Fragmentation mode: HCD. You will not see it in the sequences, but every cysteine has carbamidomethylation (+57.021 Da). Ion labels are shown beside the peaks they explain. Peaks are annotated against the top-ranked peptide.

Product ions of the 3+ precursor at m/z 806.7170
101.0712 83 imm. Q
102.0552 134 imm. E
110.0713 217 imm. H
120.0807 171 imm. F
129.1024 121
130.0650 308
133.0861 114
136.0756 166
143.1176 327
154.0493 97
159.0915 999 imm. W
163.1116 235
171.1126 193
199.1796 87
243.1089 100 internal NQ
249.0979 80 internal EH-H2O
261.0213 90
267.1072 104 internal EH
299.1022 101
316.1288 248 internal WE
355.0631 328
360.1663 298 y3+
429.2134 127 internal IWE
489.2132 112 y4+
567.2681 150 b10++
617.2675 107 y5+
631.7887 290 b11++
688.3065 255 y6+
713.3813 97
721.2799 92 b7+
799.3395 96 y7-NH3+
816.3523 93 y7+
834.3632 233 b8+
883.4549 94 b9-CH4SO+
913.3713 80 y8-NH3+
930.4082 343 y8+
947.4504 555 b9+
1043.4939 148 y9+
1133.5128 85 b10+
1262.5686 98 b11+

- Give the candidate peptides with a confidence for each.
  - SM(+15.99)GGKEDLIWELLNQAQEHFG	confident

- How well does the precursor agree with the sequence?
  The error is -1.2 ppm relative to the theoretical m/z of 806.7180.

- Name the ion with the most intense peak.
  Peak m/z 159.0915 -> imm. W: the immonium ion of tryptophan.